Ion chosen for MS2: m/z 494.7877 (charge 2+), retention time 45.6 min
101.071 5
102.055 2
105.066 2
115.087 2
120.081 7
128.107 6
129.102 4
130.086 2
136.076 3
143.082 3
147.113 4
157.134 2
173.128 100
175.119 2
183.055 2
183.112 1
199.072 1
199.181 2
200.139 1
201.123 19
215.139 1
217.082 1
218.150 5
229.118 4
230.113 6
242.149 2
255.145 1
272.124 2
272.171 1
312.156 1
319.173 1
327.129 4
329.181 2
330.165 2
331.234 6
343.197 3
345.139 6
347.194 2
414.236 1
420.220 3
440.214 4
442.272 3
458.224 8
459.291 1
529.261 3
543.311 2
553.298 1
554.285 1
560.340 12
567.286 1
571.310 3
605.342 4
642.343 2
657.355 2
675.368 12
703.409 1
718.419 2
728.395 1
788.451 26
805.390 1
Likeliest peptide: SILDTQLAK - confident
Chemical formula: C43H77N11O15; Mass error: +0.8 ppm; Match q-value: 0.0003; Precursor neutral mass: 987.561 Da; Order not shown by the fragments: S1-I2
Identified fragments: {"imm(Q)": 101.071, "y1-H2O": 129.102, "y1-NH3": 130.086, "y1": 147.113, "a2": 173.128, "b2-H2O": 183.112, "int(DT-H2O)": 199.072, "y2-H2O": 200.139, "b2": 201.123, "int(DT)": 217.082, "y2": 218.150, "int(LD)": 229.118, "int(TQ)": 230.113, "int(QL)": 242.149, "int(LDT-H2O)": 312.156, "int(DTQ-H2O)": 327.129, "y6-H2O++": 329.181, "int(LDT)": 330.165, "y3": 331.234, "int(TQL)": 343.197, "int(DTQ)": 345.139, "int(TQLA)": 414.236, "int(LDTQ)": 458.224, "y4": 459.291, "y5-NH3": 543.311, "y5": 560.340, "y6-H2O": 657.355, "y6": 675.368, "y7": 788.451}

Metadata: Origin (species): Drosophila melanogaster. The digest was prepared with trypsin. The instrument in this experiment was Q Exactive; ions were fragmented by HCD.